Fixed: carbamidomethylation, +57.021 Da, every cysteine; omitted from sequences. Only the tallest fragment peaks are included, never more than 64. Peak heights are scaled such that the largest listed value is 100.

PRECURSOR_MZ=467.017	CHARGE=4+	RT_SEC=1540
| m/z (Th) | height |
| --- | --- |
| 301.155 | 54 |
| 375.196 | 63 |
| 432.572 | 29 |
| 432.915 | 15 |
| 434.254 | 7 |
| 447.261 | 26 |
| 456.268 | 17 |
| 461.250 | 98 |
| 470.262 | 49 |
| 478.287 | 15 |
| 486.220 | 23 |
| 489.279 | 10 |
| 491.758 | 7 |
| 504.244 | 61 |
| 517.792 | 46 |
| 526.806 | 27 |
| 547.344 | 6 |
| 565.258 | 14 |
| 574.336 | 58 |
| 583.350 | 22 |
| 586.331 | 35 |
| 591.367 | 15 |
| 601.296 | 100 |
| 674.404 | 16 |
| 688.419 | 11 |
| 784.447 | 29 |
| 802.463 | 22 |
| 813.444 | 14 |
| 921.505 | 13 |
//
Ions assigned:
375.196: y3 +AER
504.244: y4 +E
601.296: y5 +P
301.155: y5++
813.444: y7 +LV
478.287: b4
591.367: b5 +I
688.419: b6 +P
802.463: b7 +N
470.262: b8++ +H
526.806: b9++ +I
583.350: b10++ +L
461.250: b4-NH3
574.336: b5-NH3
784.447: b7-H2O
921.505: b8-H2O
517.792: b9-H2O++
674.404: internal-PNHILV
Possible identities: {"QHVIIPNHILVPEAER": "confident"}
Modifications: none; Matched intensity: 79%; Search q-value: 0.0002

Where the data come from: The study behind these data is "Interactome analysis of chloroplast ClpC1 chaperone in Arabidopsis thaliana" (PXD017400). Sample source (organism): Arabidopsis thaliana. Conditions of this sample: material: rosette leaf, StrepTactin affinity eluate. Proteins were subjected to digestion with trypsin. Acquired on Q Exactive.